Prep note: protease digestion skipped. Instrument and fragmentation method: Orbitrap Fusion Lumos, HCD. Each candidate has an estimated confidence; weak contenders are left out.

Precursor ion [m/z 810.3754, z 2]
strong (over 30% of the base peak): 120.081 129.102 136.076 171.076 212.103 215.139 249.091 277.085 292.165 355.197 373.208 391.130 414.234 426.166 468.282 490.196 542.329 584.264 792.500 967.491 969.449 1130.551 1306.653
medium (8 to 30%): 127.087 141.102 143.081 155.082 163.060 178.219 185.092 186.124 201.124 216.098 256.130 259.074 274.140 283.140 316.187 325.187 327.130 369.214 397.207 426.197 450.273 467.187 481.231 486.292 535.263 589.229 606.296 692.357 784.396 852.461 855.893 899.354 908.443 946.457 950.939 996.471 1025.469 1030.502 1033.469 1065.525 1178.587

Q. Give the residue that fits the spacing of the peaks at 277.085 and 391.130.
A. They sit 114.045 apart, and that matches asparagine (N) (residue mass 114.043).

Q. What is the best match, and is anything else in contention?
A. M(ox)ENVYDFYKPNLA, 99%

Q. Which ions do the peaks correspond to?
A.
120.081  F immonium
136.076  Y immonium
249.091  a2
259.074  b2-H2O
277.085  b2
325.187  internal PNL
327.130  b3-CH4SO
391.130  b3
397.207  y4-NH3
414.234  y4
426.166  internal YDF
426.197  b4-CH4SO
490.196  b4
542.329  y5
589.229  internal YDFY
852.461  y7
967.491  y8
1130.551  y9

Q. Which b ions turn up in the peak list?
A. b2, b3 and b4.